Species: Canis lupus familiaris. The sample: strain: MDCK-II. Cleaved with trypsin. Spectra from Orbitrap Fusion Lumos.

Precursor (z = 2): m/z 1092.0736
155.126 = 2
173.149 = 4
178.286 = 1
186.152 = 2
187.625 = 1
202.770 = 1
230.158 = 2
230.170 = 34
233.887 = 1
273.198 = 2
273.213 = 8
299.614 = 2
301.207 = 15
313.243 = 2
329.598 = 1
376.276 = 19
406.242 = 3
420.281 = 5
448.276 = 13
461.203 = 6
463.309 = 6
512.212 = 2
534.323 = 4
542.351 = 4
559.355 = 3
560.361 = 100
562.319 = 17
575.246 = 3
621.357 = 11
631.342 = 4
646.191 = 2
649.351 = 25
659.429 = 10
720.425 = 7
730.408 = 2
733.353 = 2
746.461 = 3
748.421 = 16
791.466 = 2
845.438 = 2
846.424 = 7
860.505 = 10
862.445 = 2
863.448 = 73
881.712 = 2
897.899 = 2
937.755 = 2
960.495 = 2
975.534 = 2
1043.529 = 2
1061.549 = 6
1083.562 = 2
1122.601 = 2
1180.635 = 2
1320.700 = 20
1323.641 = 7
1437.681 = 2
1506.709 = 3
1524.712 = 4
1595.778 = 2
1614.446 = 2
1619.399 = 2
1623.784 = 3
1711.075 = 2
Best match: (+229.16)-AFNSVDPTFDNSVPSK(+229.16) (99%)
Modified residues: a TMT 6/10/11-plex tag on the N-terminus and a TMT 6/10/11-plex tag on K16
Error: +0.7 ppm
Bonds covered: 15 of 15
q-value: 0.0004
Taxon: Canis lupus
Stretches of unproven order: none
Matched peaks: [(230.170, "intact tag"), (273.213, "a1"), (301.207, "b1"), (376.276, "y1"), (420.281, "a2"), (448.276, "b2"), (461.203, "int. DPTF"), (463.309, "y2"), (534.323, "a3"), (542.351, "y3-H2O"), (560.361, "y3"), (562.319, "b3"), (575.246, "int. PTFDN"), (621.357, "a4"), (631.342, "b4-H2O"), (649.351, "b4"), (659.429, "y4"), (720.425, "a5"), (730.408, "b5-H2O"), (746.461, "y5"), (748.421, "b5"), (845.438, "b6-H2O"), (846.424, "b6-NH3"), (860.505, "y6"), (863.448, "b6"), (960.495, "b7"), (975.534, "y7"), (1043.529, "b8-H2O"), (1061.549, "b8"), (1083.562, "p-NH3²⁺"), (1122.601, "y8"), (1320.700, "y10"), (1323.641, "b10"), (1437.681, "b11"), (1506.709, "b12-H2O"), (1524.712, "b12"), (1623.784, "b13")]